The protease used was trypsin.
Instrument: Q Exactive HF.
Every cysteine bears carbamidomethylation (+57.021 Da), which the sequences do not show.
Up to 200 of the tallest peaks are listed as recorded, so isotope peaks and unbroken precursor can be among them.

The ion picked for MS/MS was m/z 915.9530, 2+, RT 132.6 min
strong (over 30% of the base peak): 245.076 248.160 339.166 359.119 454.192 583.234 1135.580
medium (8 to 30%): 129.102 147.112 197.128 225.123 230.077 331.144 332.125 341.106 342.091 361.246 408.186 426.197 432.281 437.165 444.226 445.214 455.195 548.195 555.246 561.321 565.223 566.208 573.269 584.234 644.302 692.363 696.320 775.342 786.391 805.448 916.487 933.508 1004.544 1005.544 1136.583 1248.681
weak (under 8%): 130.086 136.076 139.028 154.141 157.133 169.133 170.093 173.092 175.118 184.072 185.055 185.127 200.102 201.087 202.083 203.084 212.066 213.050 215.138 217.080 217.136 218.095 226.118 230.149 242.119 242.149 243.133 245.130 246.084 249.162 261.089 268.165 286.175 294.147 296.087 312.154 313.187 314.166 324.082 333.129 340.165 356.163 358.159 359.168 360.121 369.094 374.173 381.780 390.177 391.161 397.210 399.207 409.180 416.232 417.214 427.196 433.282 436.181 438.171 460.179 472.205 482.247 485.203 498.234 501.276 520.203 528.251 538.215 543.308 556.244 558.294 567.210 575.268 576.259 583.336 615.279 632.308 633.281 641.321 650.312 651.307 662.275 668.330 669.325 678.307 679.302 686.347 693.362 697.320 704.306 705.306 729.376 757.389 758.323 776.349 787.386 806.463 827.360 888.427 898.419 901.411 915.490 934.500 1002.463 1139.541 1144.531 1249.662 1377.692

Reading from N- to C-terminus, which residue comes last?
Lysine (K)

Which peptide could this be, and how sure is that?
[-17.0265]-QINDEIMAQIMEAITK
Assignment confidence: 0.99
Other possibilities: none

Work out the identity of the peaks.
129.102 → y(1)-H2O
130.086 → y(1)-NH3
147.112 → y(1)
157.133 → internal AI-CO
173.092 → internal EA-CO
185.127 → internal AI
197.128 → a(2)
200.102 → internal AQ
201.087 → internal EA
202.083 → internal ND-CO
203.084 → internal MA
215.138 → internal IT
217.080 → internal DE-CO
217.136 → internal IM-CO
225.123 → b(2)
230.077 → internal ND
230.149 → y(2)-H2O
242.149 → internal QI
243.133 → internal EI
245.076 → internal DE
245.130 → internal IM
248.160 → y(2)
249.162 → y(2)+i
261.089 → internal ME
268.165 → internal AIT-H2O
286.175 → internal AIT
313.187 → internal AQI
331.144 → internal MAQ
332.125 → internal MEA
333.129 → internal MEA+i
339.166 → b(3)
341.106 → internal NDE-H2O
356.163 → internal EIM-H2O
358.159 → internal DEI
359.119 → internal NDE
360.121 → internal NDE+i
361.246 → y(3)
374.173 → internal EIM
426.197 → a(4)
432.281 → y(4)
433.282 → y(4)+i
436.181 → b(4)-H2O
437.165 → b(4)-NH3
438.171 → b(4)-NH3+i
444.226 → internal IMAQ
445.214 → internal EIMA
454.192 → b(4)
455.195 → b(4)+i
472.205 → internal INDE
543.308 → y(5)-H2O
561.321 → y(5)
565.223 → b(5)-H2O
566.208 → b(5)-NH3
567.210 → b(5)-NH3+i
583.234 → b(5)
584.234 → b(5)+i
678.307 → b(6)-H2O
692.363 → y(6)
693.362 → y(6)+i
696.320 → b(6)
697.320 → b(6)+i
805.448 → y(7)
827.360 → b(7)
933.508 → y(8)
1004.544 → y(9)
1005.544 → y(9)+i
1135.580 → y(10)
1136.583 → y(10)+i
1139.541 → b(10)
1248.681 → y(11)

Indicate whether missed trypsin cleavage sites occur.
The peptide contains none.

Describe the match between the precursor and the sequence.
The deviation from the calculated m/z of 915.9524 is +0.6 ppm.

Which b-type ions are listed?
b2, b3, b4, b5, b6, b7 and b10.

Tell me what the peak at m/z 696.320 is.
m/z 696.320 is b(6): the first 6 residues (QINDEI), charge 1+.